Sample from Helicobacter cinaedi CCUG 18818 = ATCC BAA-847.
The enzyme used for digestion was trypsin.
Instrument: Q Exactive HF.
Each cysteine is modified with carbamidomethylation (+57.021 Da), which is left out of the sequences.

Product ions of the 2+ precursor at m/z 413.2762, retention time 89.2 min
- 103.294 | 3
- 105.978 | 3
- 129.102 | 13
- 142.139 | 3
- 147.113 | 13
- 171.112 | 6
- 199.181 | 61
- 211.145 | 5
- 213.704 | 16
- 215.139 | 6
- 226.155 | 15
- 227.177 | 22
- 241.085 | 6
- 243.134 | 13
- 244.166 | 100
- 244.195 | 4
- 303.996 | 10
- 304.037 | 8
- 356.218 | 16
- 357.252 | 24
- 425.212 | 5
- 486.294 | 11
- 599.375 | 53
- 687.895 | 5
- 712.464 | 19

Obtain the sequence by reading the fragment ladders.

With m/z 413.2762 and charge 2+, the precursor has a neutral mass of 824.538 Da.

y ladder (C-terminus first), start = water + proton (19.018):
y1 147.113: +128.095 = K
y2 244.166: +97.053 = P
y3 357.252: +113.086 = L/I
y4 486.294: +129.042 = E
y5 599.375: +113.081 = L/I
y6 712.464: +113.089 = L/I
Remaining mass between the last y ion and MH+: 113.08 = L/I

The matching peptide is ILLELPK; 824.537 Da is its calculated mass. Telling L from I takes more than these masses.

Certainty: 0.99
Fragment matches: 129.102 (y1-H2O), 147.113 (y1), 199.181 (a2), 211.145 (internal-LP), 215.139 (internal-LE-CO), 226.155 (y2-H2O), 227.177 (b2), 243.134 (internal-LE), 244.166 (y2), 356.218 (internal-LLE), 357.252 (y3), 486.294 (y4), 599.375 (y5), 712.464 (y6)